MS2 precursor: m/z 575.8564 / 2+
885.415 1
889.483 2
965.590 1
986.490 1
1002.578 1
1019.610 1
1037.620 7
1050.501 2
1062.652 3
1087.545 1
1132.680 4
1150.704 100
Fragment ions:
  889.48 b9-NH3
  965.59 y9-NH3
  1002.58 b10-NH3
  1019.61 b10
  1062.65 y10-NH3
  1150.70 precursor
Potential peptides:
* APGSARRPLLL 0.60

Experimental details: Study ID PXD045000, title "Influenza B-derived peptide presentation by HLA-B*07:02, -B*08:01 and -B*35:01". Sample source (organism): Homo sapiens. Recorded for this sample: strain: C1R.B*07:02; material: B-lymphoblastoid cells; genotype: transfected with HLA-B*07:02; treatment: uninfected; extract: HLA class I peptides immunopurified with W6/32 antibody; fraction: pool 1. Digestion enzyme: none used. The data come from Q Exactive.